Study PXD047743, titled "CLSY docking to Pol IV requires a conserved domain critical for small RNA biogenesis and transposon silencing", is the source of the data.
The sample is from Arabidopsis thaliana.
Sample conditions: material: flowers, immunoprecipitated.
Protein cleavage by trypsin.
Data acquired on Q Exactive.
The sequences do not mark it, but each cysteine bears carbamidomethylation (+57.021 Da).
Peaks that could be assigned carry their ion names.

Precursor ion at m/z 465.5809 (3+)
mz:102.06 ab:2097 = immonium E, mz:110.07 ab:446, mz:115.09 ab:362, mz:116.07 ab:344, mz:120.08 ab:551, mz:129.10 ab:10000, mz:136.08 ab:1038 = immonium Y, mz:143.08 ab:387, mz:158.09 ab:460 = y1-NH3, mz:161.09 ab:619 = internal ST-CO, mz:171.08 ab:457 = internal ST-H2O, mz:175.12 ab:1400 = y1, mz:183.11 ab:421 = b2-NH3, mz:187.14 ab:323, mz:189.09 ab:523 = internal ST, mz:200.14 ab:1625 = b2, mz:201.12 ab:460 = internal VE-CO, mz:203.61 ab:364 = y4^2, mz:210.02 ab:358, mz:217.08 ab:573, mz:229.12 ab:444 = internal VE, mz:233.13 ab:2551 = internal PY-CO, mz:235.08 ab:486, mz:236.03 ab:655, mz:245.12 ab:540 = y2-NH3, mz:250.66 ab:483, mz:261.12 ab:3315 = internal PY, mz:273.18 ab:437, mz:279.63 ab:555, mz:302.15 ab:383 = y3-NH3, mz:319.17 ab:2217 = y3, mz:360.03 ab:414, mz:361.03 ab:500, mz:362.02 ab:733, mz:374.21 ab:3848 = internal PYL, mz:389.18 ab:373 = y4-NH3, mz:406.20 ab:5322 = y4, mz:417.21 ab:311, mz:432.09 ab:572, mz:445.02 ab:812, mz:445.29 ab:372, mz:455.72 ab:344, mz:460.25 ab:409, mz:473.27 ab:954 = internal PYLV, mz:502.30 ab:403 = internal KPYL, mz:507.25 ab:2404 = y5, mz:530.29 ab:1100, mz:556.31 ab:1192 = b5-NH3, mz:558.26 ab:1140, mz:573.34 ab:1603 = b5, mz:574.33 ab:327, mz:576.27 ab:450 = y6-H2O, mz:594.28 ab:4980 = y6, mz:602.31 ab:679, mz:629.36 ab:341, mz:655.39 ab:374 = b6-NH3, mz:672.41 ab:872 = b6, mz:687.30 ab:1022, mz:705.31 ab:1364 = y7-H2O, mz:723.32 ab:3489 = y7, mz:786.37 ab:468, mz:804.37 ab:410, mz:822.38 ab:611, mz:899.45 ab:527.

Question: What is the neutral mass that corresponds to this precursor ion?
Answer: 1393.721 Da, where the mass equals 3 times (m/z − 1.00728).

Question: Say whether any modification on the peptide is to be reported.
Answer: No, there is none to report.

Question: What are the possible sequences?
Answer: AKPYLVESTSGSR, 0.98